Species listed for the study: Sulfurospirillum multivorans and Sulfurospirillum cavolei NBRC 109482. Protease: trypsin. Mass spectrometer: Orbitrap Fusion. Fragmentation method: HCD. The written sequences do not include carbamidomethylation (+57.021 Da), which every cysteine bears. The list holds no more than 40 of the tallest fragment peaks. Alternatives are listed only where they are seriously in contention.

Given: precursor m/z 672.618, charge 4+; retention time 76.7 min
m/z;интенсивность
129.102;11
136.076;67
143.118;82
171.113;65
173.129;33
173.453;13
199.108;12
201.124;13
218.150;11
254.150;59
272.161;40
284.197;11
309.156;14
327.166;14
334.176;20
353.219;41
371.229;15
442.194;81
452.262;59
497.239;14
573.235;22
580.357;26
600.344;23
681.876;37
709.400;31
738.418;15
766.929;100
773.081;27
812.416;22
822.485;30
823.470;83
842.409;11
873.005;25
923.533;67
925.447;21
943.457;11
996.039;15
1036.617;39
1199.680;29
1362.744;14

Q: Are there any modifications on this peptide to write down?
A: No modification to report.

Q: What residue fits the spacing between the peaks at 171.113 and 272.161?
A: The separation is 101.048, consistent with threonine (T) at residue mass 101.048.

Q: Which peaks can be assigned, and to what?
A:
y1-H2O: 129.102
immonium Y: 136.076
a2: 143.118
b2: 171.113
int. PT: 199.108
y2-NH3: 201.124
y2: 218.150
b3-H2O: 254.150
b3: 272.161
int. LGL: 284.197
int. PTQ-H2O: 309.156
int. PTQ: 327.166
int. GLY: 334.176
b4-H2O: 353.219
b4: 371.229
int. PTQD: 442.194
y4: 452.262
int. GLYY: 497.239
int. PTQDM: 573.235
y5: 580.357
y10^2: 600.344
y11^2: 681.876
y6: 709.400
y12^2: 738.418
y13^2: 766.929
y20^3: 773.081
b8: 812.416
y7: 822.485
y14^2: 823.470
y15^2: 873.005
y8: 923.533
b9-H2O: 925.447
b9: 943.457
y17^2: 996.039
y9: 1036.617
y10: 1199.680
y11: 1362.744

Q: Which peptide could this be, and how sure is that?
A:
#1 AVTVPTQDMVLGLYYLTLEKPHAK (99%)

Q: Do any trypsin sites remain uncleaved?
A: None.

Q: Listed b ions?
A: b2, b3, b4, b8 and b9.

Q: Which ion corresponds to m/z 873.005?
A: m/z 873.005 is y15^2: the last 15 residues (VLGLYYLTLEKPHAK), charge 2+.